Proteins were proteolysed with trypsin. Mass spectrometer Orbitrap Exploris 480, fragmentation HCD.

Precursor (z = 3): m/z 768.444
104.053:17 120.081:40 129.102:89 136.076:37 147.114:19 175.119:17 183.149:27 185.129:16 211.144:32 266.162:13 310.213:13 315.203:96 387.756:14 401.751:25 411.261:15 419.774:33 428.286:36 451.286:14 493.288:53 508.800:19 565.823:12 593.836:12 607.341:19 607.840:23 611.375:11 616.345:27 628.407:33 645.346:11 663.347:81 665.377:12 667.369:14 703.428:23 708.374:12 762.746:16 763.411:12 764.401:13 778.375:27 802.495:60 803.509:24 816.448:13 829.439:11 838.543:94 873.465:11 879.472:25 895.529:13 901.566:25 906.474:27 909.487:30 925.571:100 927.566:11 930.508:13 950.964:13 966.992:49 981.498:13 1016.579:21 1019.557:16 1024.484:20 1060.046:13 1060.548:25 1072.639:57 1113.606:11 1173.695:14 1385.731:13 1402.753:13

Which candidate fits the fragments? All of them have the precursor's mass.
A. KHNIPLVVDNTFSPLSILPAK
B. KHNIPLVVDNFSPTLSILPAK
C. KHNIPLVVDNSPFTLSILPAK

Option A.

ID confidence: near certain
Ions assigned:
y9: 925.571
y3: 315.203
y8: 838.543
y1-H2O: 129.102
b7: 802.495
y10: 1072.639
b4: 493.288
imm(F): 120.081
y4: 428.286
y8²⁺: 419.774
y6: 628.407
int. IP: 211.144
b11²⁺: 616.345
int. IP-CO: 183.149
b8: 901.566
b7²⁺: 401.751
b11-NH3²⁺: 607.840
b6: 703.428
b9: 1016.579
b9²⁺: 508.800
y1: 147.114
b11-H2O²⁺: 607.341
y4-NH3: 411.261
b8²⁺: 451.286
y11: 1173.695
y13: 1402.753
y13-NH3: 1385.731
b2: 266.162
int. PLV: 310.213
b10²⁺: 565.823
b16-NH3²⁺: 873.465
y6-NH3: 611.375
b10-NH3: 1113.606